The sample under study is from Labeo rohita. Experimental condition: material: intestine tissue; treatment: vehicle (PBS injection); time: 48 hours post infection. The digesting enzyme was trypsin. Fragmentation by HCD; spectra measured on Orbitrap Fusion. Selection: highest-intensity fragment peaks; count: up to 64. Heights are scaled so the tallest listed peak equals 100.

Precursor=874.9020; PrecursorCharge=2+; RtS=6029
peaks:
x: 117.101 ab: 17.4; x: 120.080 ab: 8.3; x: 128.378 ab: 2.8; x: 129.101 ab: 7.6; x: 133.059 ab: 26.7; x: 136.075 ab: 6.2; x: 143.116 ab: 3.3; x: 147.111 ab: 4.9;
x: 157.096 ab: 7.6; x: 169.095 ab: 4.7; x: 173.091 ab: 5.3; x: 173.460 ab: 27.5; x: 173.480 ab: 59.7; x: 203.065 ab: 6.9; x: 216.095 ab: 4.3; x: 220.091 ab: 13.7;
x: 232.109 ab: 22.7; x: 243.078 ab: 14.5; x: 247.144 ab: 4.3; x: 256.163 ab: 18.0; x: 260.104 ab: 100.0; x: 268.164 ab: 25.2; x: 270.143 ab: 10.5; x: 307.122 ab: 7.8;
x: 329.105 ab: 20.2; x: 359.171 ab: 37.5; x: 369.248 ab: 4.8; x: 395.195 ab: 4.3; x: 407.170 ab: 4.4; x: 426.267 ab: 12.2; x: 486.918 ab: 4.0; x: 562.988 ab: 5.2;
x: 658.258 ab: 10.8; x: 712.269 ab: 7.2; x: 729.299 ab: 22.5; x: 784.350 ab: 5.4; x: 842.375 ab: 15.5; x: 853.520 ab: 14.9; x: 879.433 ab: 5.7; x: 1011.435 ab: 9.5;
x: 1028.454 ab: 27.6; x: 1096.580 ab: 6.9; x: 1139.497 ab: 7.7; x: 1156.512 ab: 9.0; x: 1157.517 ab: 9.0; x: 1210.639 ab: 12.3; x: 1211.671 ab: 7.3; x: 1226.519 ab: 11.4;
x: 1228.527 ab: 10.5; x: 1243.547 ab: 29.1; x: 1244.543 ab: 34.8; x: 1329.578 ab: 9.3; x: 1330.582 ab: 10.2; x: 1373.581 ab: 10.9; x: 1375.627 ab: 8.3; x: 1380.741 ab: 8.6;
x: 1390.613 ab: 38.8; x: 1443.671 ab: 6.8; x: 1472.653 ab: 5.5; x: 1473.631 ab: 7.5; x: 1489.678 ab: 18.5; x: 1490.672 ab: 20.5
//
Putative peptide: VC[Carbamidomethyl]VFSQWLADTISSN, carrying a sodium ion in place of a proton (+21.982 Da) at an undetermined site, probability 0.90
From protein: trypsin (ROHU_005031, A0A498LRA4); Location: 228-242; Organism: Labeo rohita
Assigned peaks: immonium F 120.080, y1 133.059, y2-NH3 203.065, int SQ 216.095, y2 220.091, a2 232.109, int VF 247.144, b2 260.104, y3 307.122, b3 359.171, int C[Carbamidomethyl]VF 407.170, y6 658.258, y7-NH3 712.269, y7 729.299, y8 842.375, y9-NH3 1011.435, y9 1028.454, y10-NH3 1139.497, y10 1156.512, y10 iso1 1157.517, y11-NH3 1226.519, b10 1228.527, y11 1243.547, y11 iso1 1244.543, b11 1329.578, b11 iso1 1330.582, y12-NH3 1373.581, y12 1390.613, y13-NH3 1472.653, y13 1489.678, y13 iso1 1490.672